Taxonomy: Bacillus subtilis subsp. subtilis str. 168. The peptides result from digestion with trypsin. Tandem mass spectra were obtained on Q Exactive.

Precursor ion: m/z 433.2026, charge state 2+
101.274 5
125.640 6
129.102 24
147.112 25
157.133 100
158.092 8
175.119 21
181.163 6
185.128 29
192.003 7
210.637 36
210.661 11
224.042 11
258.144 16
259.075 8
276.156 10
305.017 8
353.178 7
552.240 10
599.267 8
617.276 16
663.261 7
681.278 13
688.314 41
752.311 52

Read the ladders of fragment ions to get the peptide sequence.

The uncharged mass of the precursor at m/z 433.2026 (2+) is 864.391 Da.

Start at 19.018 (water plus a proton) and follow the y series from the C-terminus:
y1 147.112: +128.094 = K
y2 276.156: +129.044 = E
y4 552.240: +276.084 = a gap that could be E + M(+15.99)
y5 681.278: +129.038 = E
y6 752.311: +71.033 = A
Subtracting the last y ion from MH+: 113.09 = L/I

Sequence with mass gaps: LAE[276.084 Da]EK. L stands for leucine or isoleucine, which have the same mass.

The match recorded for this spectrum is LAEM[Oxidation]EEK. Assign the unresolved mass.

Gap 276.084 -> M[Oxidation]E (276.078)
The peptide's calculated mass is 864.390 Da.

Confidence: confident
Ion assignments:
y1-H2O 129.102
y1 147.112
a2 157.133
b2 185.128
y2-H2O 258.144
y2 276.156
y4 552.240
y5-CH4SO 617.276
y5-H2O 663.261
y5 681.278
y6-CH4SO 688.314
y6 752.311